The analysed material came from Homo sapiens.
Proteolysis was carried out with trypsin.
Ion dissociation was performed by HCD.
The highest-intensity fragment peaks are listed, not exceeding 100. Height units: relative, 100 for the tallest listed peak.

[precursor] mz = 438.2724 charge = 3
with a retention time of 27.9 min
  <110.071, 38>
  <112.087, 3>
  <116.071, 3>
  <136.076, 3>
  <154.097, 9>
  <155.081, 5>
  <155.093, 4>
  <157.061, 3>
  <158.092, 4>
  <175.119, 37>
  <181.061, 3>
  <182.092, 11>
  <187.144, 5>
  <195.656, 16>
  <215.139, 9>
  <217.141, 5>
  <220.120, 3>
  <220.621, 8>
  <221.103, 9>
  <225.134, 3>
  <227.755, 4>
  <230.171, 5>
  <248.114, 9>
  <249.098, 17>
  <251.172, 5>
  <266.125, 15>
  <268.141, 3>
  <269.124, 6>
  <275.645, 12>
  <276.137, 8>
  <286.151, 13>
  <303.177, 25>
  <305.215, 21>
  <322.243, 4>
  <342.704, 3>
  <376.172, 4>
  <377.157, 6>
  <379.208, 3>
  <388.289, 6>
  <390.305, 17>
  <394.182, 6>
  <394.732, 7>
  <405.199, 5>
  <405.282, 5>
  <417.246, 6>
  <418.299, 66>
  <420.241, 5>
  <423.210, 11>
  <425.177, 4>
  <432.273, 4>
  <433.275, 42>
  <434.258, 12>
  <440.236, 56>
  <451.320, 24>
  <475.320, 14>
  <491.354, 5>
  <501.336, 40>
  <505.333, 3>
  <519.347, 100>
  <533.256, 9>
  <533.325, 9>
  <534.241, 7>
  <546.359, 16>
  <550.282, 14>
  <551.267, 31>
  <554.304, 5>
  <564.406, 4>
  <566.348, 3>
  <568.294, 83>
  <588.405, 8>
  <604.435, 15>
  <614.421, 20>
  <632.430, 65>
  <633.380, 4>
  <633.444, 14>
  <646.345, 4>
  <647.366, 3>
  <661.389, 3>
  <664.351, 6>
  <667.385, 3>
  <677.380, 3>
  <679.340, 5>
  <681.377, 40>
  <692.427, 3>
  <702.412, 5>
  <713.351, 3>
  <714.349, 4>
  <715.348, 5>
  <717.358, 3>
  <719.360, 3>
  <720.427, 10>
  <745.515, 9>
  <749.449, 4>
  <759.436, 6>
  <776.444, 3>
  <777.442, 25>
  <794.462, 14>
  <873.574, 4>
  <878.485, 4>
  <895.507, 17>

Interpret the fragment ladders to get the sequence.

Precursor m/z = 438.2724, charge = 3+, neutral mass = 1311.795 Da.

y-ion series, C-terminus onward, starting at 19.018 (water plus a proton):
y1 175.119: +156.101 = R
y2 303.177: +128.058 = Q
y3 440.236: +137.059 = H
y4 568.294: +128.058 = Q
y5 681.377: +113.083 = L/I
y6 794.462: +113.085 = L/I
y7 895.507: +101.045 = T
Difference between MH+ and the last y ion: 417.30 = L/I with the terminal +304.21

b series, N-terminal residue first, counted from a proton (1.007):
b1 418.299: +417.292 = L/I with the terminal +304.21
b2 519.347: +101.048 = T
b3 632.430: +113.083 = L/I
b4 745.515: +113.085 = L/I
b5 873.574: +128.059 = Q
MH+ less water exceeds the last b ion by 421.22, corresponding to residues not identified by this step

(+304.21)-ITLIQHQR, calculated mass 1311.795 Da, is the peptide that was matched. These steps cannot tell L from I.

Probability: 0.99
Labelled peaks:
- y1, 175.119
- y2, 303.177
- y3, 440.236
- y3²⁺, 220.621
- y4, 568.294
- y5, 681.377
- y6, 794.462
- y7, 895.507
- b1, 418.299
- b2, 519.347
- b3, 632.430
- b4, 745.515
- b5, 873.574
- y1-NH3, 158.092
- y2-NH3, 286.151
- y3-NH3, 423.210
- y4-H2O, 550.282
- y4-NH3, 551.267
- y4-NH3²⁺, 276.137
- y5-NH3, 664.351
- y6-NH3, 777.442
- y7-NH3, 878.485
- b2-H2O, 501.336
- b3-H2O, 614.421
- a1, 390.305
- a2, 491.354
- a3, 604.435
- parent-H2O³⁺, 432.273
- internal TL-CO, 187.144
- internal TL, 215.139
- internal QH, 266.125
- internal IQH, 379.208
- internal QHQ, 394.182
- immonium H, 110.071
- immonium R-NH3, 112.087
- cleaved tag, 305.215
Probable co-eluting peptide: (+304.21)-DVQLHLER, 3+, precursor 438.59. Ions: y3 417.246, y4 554.304, b3 647.366, y5 667.385